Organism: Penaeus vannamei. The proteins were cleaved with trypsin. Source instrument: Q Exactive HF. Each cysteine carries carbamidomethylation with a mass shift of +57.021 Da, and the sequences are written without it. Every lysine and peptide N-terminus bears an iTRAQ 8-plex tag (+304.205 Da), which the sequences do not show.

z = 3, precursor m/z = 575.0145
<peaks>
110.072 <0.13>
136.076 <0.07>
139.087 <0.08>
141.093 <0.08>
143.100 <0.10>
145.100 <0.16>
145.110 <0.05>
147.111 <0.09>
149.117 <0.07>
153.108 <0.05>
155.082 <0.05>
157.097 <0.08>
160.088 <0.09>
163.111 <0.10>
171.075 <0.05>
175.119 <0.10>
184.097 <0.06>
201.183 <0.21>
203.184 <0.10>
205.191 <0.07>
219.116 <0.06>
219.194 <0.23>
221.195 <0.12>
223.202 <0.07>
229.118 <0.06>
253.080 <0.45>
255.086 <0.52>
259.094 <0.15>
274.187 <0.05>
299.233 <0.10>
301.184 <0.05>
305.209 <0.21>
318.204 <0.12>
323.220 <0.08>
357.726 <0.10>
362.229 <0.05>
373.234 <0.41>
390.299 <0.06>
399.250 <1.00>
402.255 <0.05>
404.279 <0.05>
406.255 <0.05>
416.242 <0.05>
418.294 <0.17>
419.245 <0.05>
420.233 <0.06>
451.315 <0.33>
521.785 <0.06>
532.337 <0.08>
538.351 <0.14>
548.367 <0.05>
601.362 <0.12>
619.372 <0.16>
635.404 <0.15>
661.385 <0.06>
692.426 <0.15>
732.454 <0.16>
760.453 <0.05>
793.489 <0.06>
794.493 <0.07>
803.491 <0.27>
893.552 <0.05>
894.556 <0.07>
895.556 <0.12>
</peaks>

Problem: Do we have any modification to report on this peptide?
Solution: No, none to report.

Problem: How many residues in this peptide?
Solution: It has 12 residues.

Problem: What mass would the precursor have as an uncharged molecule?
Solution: 1722.022 Da, found by subtracting 1.00728 from the m/z and multiplying the difference by 3.

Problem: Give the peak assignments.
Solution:
451.315  y_1 +K
538.351  y_2 +S
635.404  y_3 +P
318.204  y_3++
692.426  y_4 +G
362.229  b_1 +G
532.337  b_3 +GL
619.372  b_4 +S
732.454  b_5 +L
803.491  b_6 +A
601.362  b_4-H2O
305.209  whole tag

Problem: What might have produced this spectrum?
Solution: GGLSLAVEGPSK
P(correct): 0.99
Not ruled out: none